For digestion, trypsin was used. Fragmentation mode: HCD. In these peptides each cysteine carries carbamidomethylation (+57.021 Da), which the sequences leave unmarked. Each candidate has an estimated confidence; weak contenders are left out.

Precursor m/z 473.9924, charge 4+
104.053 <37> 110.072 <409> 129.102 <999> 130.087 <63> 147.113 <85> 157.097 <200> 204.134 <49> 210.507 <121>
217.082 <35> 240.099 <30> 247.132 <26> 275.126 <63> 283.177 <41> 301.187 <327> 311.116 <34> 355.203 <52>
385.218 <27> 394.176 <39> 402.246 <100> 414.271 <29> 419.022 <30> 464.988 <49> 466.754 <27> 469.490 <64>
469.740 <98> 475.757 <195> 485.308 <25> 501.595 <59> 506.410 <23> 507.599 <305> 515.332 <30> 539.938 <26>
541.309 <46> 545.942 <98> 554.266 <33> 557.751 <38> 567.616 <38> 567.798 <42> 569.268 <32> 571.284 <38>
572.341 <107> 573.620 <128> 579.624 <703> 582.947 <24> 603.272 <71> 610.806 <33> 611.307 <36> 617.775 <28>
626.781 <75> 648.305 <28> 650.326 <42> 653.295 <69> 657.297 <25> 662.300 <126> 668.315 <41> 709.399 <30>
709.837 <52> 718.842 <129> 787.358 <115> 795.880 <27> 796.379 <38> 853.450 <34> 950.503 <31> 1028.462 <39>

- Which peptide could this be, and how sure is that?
  GVTDTREPSPGSHSALPGK [99%]

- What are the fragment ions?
    147.113 y1
  204.134 y2
  301.187 y3
  414.271 y4
  485.308 y5
  572.341 y6
  709.399 y7
  355.203 y7²⁺
  853.450 y9
  950.503 y10
  475.757 y10²⁺
  567.798 y12²⁺
  507.599 y15³⁺
  545.942 y16³⁺
  579.624 y17³⁺
  157.097 b2
  582.947 b18³⁺
  130.087 y1-NH3
  283.177 y3-H2O
  466.754 y10-H2O²⁺
  129.102 a2
  469.490 precursor-H2O⁴⁺
  469.740 precursor-NH3⁴⁺
  217.082 int(TD)
  110.072 imm H

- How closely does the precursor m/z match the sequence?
  The deviation from the calculated m/z of 473.9920 is +0.9 ppm.

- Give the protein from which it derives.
  Centrosomal protein of 72 kDa (CEP72, Q9P209), residues 396 to 414.

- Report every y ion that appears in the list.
  y1, y2, y3, y4, y5, y6, y7, y9, y10, y12, y15, y16 and y17.